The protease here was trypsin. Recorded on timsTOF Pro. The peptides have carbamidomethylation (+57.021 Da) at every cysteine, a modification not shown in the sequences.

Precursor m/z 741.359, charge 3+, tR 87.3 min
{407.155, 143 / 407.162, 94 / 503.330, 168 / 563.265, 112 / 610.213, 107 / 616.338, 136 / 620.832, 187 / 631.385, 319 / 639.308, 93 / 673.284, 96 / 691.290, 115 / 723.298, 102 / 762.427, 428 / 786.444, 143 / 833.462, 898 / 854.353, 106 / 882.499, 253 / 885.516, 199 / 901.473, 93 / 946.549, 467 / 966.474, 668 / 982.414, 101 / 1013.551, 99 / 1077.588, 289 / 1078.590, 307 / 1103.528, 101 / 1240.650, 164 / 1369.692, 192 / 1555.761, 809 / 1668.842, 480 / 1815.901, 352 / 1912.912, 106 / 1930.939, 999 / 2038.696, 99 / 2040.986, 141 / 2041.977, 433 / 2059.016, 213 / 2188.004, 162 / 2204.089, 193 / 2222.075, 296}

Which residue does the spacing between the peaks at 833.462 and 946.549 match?
Measured gap 113.087 versus residue mass 113.084: a match to leucine or isoleucine (L/I).

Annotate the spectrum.
503.330 (y4), 631.385 (y5 +Q), 762.427 (y6 +M), 833.462 (y7 +A), 946.549 (y8 +I), 1077.588 (y9 +M), 1240.650 (y10 +Y), 620.832 (y10++), 1369.692 (y11 +E), 1555.761 (y13 +GE), 1668.842 (y14 +L), 1815.901 (y15 +F), 1930.939 (y16 +D), 407.155 (b3 +YQD), 982.414 (b8), 1912.912 (y16-H2O), 2040.986 (y17-H2O), 2041.977 (y17-NH3), 1078.590 (y9 M+1)

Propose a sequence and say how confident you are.
YQDFLGEEYMIAMQSLRK
Probability correct: 99%

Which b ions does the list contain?
b3 and b8.

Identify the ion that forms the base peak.
You are looking at y16 at m/z 1930.939, which corresponds to the last 16 residues (DFLGEEYMIAMQSLRK), charge 1+.

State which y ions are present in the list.
y4, y5, y6, y7, y8, y9, y10, y11, y13, y14, y15 and y16.

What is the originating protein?
Serotransferrin (LOC115169858, A0A674DA93, Salmo trutta), residues 668 to 685 (shared; other genes: 2).